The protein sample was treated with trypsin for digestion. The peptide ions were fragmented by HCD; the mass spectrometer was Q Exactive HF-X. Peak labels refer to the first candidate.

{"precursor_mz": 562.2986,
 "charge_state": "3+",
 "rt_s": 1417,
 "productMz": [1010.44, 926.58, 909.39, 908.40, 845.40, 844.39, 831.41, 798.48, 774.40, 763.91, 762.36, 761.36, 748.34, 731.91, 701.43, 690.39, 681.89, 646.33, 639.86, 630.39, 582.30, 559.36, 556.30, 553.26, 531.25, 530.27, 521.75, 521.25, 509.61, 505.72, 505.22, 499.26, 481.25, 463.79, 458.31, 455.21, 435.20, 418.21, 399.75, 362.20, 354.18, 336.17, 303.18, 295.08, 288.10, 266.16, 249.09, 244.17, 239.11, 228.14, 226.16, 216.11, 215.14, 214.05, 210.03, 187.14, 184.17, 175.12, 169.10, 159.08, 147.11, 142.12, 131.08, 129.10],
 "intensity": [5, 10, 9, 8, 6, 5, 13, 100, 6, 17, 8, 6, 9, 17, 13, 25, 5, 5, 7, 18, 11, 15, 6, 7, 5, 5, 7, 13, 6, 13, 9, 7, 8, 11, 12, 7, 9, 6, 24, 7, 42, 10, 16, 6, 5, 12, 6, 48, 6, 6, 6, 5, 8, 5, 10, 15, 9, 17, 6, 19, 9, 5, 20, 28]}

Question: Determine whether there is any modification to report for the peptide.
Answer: Yes. To report: oxidation on M3.

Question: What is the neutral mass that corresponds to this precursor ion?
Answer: Using (m/z − 1.00728) × 3, the mass is 1683.874 Da.

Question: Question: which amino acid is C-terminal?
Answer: That is arginine (R).

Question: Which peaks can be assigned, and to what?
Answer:
175.12  y1
458.31  y4
559.36  y5
630.39  y6
701.43  y7
798.48  y8
399.75  y8++
926.58  y9
463.79  y9++
690.39  y13++
763.91  y14++
509.61  y14+++
159.08  b2
731.91  y14-CH4SO++
288.10  b3-H2O
435.20  b8-H2O++
131.08  a2
556.30  p-H2O+++
169.10  PA internal
226.16  KP internal
239.11  TH internal
249.09  TM(ox) internal
266.16  HK internal
481.25  NTHK internal

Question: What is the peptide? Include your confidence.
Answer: {"GTM(ox)TNTHKPAATGIIR": 0.99}
Apparently also in the isolation window: LTM(ox)DFHTNK (2+, m/z 561.77): y1 147.11, b2 215.14, y3 362.20, y4 499.26, y5 646.33, y6 761.36, y7 908.40